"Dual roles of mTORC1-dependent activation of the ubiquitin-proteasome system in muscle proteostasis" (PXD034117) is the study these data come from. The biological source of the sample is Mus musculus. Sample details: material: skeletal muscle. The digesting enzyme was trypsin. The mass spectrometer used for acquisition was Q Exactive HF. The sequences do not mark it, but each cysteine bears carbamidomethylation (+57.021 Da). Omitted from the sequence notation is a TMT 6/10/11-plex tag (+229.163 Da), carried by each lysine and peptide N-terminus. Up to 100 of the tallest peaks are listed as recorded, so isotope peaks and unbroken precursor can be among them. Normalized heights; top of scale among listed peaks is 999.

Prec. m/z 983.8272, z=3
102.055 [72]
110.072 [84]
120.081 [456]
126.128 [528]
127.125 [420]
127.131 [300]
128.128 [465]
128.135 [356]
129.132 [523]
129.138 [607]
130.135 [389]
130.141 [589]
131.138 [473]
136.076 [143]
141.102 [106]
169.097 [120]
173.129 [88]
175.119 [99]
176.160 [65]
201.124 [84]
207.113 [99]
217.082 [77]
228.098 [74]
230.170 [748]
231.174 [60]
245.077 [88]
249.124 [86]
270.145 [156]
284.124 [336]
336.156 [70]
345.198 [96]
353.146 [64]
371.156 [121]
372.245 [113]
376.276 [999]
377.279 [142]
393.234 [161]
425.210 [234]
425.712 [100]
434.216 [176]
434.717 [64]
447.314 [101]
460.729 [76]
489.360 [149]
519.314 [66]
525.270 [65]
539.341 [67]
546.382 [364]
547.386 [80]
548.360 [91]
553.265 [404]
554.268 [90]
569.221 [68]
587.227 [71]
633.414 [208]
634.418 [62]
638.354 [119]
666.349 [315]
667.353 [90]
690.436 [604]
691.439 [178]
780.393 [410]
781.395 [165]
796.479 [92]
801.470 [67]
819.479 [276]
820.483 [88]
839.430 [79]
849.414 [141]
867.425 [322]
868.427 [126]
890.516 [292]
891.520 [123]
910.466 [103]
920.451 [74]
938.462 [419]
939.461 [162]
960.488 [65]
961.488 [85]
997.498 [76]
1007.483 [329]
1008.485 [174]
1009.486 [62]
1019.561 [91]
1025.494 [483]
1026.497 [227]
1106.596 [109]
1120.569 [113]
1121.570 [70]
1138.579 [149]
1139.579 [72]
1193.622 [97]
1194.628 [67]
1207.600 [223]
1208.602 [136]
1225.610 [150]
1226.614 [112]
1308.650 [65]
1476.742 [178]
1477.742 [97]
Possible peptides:
1) YCINSASLSFTPADSSEAEGSGIK, probability 99%
Modified residues: only the fixed ones
Calculated mass: 2948.4479 Da
Bond coverage: 21 of 23
Species: Mus musculus
Precursor neutral mass: 2948.460 Da
What each peak is: 376.276 y1, 489.360 y2, 546.382 y3, 633.414 y4, 690.436 y5, 819.479 y6, 890.516 y7, 1019.561 y8, 1106.596 y9, 1193.622 y10, 1308.650 y11, 1476.742 y13, 393.234 b1, 553.265 b2, 666.349 b3, 780.393 b4, 867.425 b5, 938.462 b6, 1025.494 b7, 1138.579 b8, 1225.610 b9, 801.470 y6-H2O, 997.498 y18-H2O^2, 849.414 b5-H2O, 920.451 b6-H2O, 1007.483 b7-H2O, 1120.569 b8-H2O, 1207.600 b9-H2O, 525.270 a2, 638.354 a3, 839.430 a5, 910.466 a6, 141.102 int(PA-CO), 169.097 int(PA), 173.129 int(SL-CO), 201.124 int(SL), 217.082 int(SE), 249.124 int(FT), 270.145 int(TPA), 284.124 int(PAD), 336.156 int(SFT), 371.156 int(PADS), 587.227 int(PADSSE), 102.055 immonium E, 120.081 immonium F, 136.076 immonium Y, 230.170 tag ion, 126.128 reporter, 127.125 reporter, 127.131 reporter, 128.128 reporter, 128.135 reporter, 129.132 reporter, 129.138 reporter, 130.135 reporter, 130.141 reporter, 131.138 reporter, 231.174 tag ion+i, 377.279 y1+i, 547.386 y3+i, 554.268 b2+i, 634.418 y4+i, 667.353 b3+i, 691.439 y5+i, 781.395 b4+i, 820.483 y6+i, 868.427 b5+i, 891.520 y7+i, 939.461 b6+i, 1008.485 b7-H2O+i, 1009.486 b7-H2O+2i, 1026.497 b7+i, 1121.570 b8-H2O+i, 1139.579 b8+i, 1194.628 y10+i, 1208.602 b9-H2O+i, 1226.614 b9+i, 1477.742 y13+i